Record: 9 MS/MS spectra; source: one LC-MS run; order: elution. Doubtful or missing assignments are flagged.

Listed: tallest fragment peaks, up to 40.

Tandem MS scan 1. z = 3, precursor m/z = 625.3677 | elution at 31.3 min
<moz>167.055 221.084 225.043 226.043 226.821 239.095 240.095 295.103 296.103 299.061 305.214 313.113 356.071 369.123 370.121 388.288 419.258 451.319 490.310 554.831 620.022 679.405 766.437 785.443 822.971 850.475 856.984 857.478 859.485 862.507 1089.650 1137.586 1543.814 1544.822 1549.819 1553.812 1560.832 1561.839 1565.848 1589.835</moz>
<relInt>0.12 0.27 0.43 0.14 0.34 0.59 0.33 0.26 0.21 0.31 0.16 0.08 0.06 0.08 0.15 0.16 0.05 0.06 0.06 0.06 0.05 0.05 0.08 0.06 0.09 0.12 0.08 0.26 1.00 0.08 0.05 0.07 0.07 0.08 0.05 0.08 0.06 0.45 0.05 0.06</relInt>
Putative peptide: [TMTpro]-K[TMTpro]GGQQ[Deamidated]SGGNK[TMTpro] (prob. 80%)
Ions assigned: 305.214 cleaved tag | 451.319 y1+ | 490.310 b4++ | 554.831 b5++ | 679.405 y4+ | 766.437 y5+ | 1137.586 y9+

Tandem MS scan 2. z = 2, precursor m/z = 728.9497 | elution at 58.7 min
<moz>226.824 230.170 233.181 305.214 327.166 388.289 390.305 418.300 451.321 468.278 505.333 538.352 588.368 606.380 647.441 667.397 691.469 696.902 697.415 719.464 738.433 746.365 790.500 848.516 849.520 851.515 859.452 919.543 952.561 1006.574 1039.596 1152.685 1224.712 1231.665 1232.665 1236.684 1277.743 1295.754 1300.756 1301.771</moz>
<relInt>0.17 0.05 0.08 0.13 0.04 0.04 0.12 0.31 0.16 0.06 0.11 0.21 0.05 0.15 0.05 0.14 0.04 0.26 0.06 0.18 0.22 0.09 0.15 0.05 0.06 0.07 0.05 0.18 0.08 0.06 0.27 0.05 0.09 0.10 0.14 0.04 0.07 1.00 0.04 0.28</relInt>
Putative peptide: [TMTpro]-ISTIAESK[TMTpro] (prob. 99%)
Modifications: a TMTpro tag on the N-terminus and a TMTpro tag on K8
Molecular formula: C52[13C]14H115N11[15N]4O20
Mass error: +3.7 ppm
Ions assigned: 305.214 cleaved tag | 390.305 a1+ | 418.300 b1+ | 451.321 y1+ | 505.333 b2+ | 538.352 y2+ | 588.368 b3-H2O+ | 606.380 b3+ | 667.397 y3+ | 691.469 a4+ | 719.464 b4+ | 738.433 y4+ | 790.500 b5+ | 851.515 y5+ | 919.543 b6+ | 952.561 y6+ | 1006.574 b7+ | 1039.596 y7+

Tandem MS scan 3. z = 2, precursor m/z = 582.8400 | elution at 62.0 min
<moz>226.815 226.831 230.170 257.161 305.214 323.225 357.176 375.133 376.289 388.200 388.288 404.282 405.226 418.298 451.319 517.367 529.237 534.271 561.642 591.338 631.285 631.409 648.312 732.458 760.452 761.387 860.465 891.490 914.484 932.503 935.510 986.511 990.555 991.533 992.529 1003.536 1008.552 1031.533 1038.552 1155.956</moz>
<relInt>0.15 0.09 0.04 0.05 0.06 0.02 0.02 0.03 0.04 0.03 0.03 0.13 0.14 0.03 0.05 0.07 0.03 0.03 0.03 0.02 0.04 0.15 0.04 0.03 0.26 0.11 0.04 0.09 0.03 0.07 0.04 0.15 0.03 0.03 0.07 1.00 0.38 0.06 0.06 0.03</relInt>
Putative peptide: [TMTpro]-VLNQ[Deamidated]MVR (prob. 99%)
Modifications: a TMTpro tag on the N-terminus and deamidation on Q4
Molecular formula: C44[13C]7H90N12[15N]2O14S
Mass error: -0.2 ppm
Species: Bdellovibrio bacteriovorus
Ions assigned: 257.161 y2-NH3+ | 305.214 cleaved tag | 357.176 LNQ[Deamidated] internal | 375.133 NQ[Deamidated]M internal | 376.289 a1+ | 388.200 y3-NH3+ | 404.282 b1+ | 405.226 y3+ | 517.367 b2+ | 534.271 y4+ | 631.285 y5-NH3+ | 631.409 b3+ | 648.312 y5+ | 732.458 a4+ | 760.452 b4+ | 761.387 y6+ | 891.490 b5+ | 990.555 b6+

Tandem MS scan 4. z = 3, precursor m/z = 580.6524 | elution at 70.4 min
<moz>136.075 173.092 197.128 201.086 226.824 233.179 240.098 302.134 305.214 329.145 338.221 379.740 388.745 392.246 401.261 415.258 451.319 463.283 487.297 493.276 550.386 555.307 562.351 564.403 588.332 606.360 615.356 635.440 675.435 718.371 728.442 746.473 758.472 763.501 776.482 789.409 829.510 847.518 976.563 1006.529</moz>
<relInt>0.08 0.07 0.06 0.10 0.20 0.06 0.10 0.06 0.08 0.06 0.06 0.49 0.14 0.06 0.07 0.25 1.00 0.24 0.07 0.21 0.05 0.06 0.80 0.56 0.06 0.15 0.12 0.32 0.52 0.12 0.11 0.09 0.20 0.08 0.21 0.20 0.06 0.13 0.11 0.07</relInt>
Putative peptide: [TMTpro]-MGLQN[Deamidated]YLQAQIR (prob. 80%)
Ions assigned: 136.075 Imm-Y | 305.214 cleaved tag | 487.297 y4+ | 493.276 b2+ | 606.360 b3+ | 615.356 y5+ | 728.442 y6+ | 1006.529 y8+

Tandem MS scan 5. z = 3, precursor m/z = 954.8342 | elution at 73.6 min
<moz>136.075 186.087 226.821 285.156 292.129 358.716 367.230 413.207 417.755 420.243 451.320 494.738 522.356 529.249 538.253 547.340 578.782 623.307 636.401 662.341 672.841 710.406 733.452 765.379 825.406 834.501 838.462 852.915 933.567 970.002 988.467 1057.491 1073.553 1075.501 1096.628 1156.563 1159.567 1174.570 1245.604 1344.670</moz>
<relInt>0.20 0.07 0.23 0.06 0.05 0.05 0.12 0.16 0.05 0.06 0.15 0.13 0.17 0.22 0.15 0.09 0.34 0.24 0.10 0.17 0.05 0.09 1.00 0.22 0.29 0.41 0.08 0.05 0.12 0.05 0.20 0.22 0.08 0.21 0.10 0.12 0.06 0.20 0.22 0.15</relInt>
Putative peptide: [TMTpro]-DQNYYSVSVNAGYYVTPNAK[TMTpro] isolated at M+1 (prob. 85%)
Modifications: a TMTpro tag on the N-terminus and a TMTpro tag on K20
Molecular formula: C117[13C]14H195N27[15N]4O40
Ions assigned: 136.075 Imm-Y | 186.087 NA internal | 285.156 VNA internal | 292.129 AGY internal | 358.716 y4-NH3++ | 367.230 y4++ | 417.755 y5++ | 420.243 b1+ | 451.320 y1+ | 522.356 y2+ | 636.401 y3+ | 662.341 b3+ | 733.452 y4+ | 825.406 b4+ | 834.501 y5+ | 933.567 y6+ | 988.467 b5+ | 1057.491 b6-H2O+ | 1075.501 b6+ | 1096.628 y7+ | 1156.563 b7-H2O+ | 1174.570 b7+

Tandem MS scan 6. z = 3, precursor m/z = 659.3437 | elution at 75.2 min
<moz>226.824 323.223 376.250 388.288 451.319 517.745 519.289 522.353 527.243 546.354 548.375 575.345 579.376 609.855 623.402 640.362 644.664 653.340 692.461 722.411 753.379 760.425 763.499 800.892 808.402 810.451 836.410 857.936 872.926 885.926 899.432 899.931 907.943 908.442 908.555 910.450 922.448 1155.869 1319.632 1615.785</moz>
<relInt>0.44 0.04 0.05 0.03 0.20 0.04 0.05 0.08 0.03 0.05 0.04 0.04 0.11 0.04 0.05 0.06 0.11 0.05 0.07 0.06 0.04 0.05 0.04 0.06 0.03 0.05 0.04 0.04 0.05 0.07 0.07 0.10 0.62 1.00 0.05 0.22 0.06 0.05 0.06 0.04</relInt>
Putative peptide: [TMTpro]-AYTPAWAEQITGVSR with a sodium ion in place of a proton (+21.982 Da) (unlocalised) (prob. 40%)
Ions assigned: 376.250 b1+ | 519.289 y5+ | 640.362 b3+ | 653.340 prec-H2O+++ | 760.425 y7+ | 800.892 y14++ | 1319.632 y12-NH3+ | 1615.785 b12+

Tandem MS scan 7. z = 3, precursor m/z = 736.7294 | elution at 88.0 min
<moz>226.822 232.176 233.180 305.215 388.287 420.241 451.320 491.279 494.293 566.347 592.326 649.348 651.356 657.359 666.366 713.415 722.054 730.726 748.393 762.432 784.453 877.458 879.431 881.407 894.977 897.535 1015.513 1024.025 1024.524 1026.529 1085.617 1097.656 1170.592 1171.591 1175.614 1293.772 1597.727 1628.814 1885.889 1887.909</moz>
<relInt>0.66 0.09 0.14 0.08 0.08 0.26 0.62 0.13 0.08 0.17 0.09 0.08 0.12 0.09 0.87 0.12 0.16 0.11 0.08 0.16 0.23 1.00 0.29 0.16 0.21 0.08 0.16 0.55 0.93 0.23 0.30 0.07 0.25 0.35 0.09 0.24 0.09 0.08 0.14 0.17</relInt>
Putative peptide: none found

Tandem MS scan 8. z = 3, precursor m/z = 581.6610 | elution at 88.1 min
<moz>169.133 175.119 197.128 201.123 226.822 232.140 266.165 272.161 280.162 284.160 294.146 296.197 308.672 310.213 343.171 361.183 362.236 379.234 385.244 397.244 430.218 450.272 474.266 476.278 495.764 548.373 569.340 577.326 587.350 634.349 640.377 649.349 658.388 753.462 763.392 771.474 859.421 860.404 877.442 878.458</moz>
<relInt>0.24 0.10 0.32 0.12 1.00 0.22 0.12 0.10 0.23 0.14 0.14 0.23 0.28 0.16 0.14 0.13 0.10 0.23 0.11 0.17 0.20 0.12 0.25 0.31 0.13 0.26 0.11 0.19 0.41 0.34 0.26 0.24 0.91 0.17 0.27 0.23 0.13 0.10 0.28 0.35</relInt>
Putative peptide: unidentified

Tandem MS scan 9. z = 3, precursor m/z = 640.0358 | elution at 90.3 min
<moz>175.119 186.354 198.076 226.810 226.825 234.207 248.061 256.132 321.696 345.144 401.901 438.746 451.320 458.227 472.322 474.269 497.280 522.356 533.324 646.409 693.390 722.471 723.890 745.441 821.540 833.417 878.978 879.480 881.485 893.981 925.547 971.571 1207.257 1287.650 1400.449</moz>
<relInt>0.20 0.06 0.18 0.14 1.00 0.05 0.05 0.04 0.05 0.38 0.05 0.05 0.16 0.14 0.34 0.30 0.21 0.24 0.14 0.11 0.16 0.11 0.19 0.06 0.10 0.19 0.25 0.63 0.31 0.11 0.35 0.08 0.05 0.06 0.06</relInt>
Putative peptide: [TMTpro]-VEIPIDAPGIDALLR plus a sodium ion in place of a proton (+21.982 Da), site not determined (prob. 40%)
Ions assigned: 175.119 y1+ | 438.746 y8++ | 472.322 y4+ | 474.269 y9++ | 533.324 b2+ | 646.409 b3+ | 693.390 y13++ | 971.571 b6+

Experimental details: The peptides result from digestion with trypsin. The mass spectrometer used for acquisition was Orbitrap Fusion Lumos.